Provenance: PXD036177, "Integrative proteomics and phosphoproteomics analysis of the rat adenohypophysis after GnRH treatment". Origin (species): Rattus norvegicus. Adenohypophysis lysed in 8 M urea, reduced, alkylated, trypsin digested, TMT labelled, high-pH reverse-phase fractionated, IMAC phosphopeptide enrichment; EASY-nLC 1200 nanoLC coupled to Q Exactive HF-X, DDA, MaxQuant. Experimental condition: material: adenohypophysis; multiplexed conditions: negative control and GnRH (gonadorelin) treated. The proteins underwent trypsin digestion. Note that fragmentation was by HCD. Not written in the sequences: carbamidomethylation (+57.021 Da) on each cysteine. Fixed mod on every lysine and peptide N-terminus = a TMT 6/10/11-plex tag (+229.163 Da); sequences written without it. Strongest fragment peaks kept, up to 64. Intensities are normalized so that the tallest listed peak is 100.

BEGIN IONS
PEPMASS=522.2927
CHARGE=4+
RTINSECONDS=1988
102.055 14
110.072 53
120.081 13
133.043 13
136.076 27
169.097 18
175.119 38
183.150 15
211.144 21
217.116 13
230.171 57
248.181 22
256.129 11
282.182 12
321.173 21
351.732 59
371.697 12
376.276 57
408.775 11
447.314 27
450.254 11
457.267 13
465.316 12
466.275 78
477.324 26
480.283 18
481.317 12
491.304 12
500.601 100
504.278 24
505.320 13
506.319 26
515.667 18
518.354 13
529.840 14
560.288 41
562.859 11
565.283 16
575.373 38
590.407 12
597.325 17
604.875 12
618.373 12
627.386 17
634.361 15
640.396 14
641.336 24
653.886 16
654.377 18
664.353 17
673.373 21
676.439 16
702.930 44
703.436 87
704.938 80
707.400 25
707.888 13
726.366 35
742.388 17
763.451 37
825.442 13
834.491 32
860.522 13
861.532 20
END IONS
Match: DSQICELKYDK (0.99)
Formula: C83[13C]12H155N18[15N]3O28S; Monoisotopic mass: 2085.1385 Da; Error: +1.5 ppm; Matched intensity: 22%
Explained peaks: 102.055 Imm-E; 133.043 Imm-C(cam); 136.076 Imm-Y; 230.171 whole tag; 376.276 y1; 491.304 y2; 506.319 y4²⁺; 560.288 b3; 562.859 y5²⁺; 618.373 y6-H2O²⁺; 627.386 y6²⁺; 654.377 y3; 673.373 b4; 707.400 y7²⁺; 707.888 b8-H2O²⁺